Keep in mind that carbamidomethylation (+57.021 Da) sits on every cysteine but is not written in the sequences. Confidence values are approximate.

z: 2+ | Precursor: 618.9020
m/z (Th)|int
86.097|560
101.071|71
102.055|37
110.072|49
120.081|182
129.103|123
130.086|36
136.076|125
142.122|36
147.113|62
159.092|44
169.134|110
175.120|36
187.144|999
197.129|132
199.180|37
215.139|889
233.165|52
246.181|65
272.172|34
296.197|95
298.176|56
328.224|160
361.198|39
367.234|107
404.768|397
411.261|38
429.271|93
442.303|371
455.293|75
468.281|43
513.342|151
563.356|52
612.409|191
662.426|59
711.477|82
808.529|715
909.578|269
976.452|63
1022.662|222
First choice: TIITPVVAPVVK
Confidence: secure, 99%
Formula: C59H105N13O15
Precursor error: +3.3 ppm
Share of listed intensity explained: 85%
Bonds covered: 9 of 11
Taxon: Drosophila melanogaster
Precursor neutral mass: 1235.789 Da
Stretches of unproven order: T1-I2, P9-V10
Peak identities: a2 at 187.144, b2 at 215.139, y8 at 808.529, imm(L/I) at 86.097, y8++ at 404.768, y4 at 442.303, y9 at 909.578, y10 at 1022.662, y6 at 612.409, b3 at 328.224, y5 at 513.342, b2-H2O at 197.129, y1-H2O at 129.103, int PVVA at 367.234, int PVV at 296.197, b4 at 429.271, y7 at 711.477, y9++ at 455.293, y2 at 246.181, y1 at 147.113, int TPV at 298.176, int PVVAPV at 563.356, b4-H2O at 411.261, y1-NH3 at 130.086

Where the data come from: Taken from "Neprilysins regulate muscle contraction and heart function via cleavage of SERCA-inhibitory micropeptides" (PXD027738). The sample was obtained from Drosophila melanogaster. Experimental condition: material: third instar larvae; genotype: mef2-Gal4 > UAS-Nep4A::roGFP (muscle overexpression of GFP-tagged Nep4); treatment: bait: Nep4A::roGFP; extract: anti-GFP pull-down, on-bead tryptic digest. Digestion: trypsin. Note that the instrument was Q Exactive.